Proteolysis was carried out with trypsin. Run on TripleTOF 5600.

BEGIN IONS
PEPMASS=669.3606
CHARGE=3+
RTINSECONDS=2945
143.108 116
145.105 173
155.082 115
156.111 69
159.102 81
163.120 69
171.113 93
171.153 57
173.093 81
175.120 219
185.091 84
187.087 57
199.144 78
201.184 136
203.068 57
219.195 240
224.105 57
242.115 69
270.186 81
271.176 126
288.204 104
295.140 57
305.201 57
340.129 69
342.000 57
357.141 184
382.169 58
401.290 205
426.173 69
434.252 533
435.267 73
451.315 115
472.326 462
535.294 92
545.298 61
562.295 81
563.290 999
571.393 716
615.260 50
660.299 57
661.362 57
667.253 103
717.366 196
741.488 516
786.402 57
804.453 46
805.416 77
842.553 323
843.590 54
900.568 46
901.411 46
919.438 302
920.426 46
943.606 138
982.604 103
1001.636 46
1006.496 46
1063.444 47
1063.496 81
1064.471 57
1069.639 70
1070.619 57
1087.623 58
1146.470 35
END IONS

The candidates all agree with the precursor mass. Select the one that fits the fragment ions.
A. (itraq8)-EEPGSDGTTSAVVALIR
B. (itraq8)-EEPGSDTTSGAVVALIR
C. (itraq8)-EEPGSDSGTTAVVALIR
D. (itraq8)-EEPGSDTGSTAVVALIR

C: (itraq8)-EEPGSDSGTTAVVALIR. b and y ion matches: 10 for A, 10 for B, 13 for C and 11 for D.

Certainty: almost certain, 99%
Interpreted peaks:
mz,ion
155.082,internal-PG
171.113,internal-AV
173.093,internal-TA
175.120,y1+
199.144,internal-VV
203.068,internal-SD
224.105,internal-PGS-H2O
242.115,internal-PGS
271.176,y2-NH3+
288.204,y2+
357.141,internal-PGSD
401.290,y3+
434.252,b1+
472.326,y4+
535.294,a2+
545.298,b2-H2O+
563.290,b2+
571.393,y5+
717.366,b4+
741.488,y7+
786.402,b5-H2O+
842.553,y8+
901.411,b6-H2O+
919.438,b6+
943.606,y9+
982.604,y10-H2O+
1063.496,b8+
1069.639,y11-H2O+
1070.619,y11-NH3+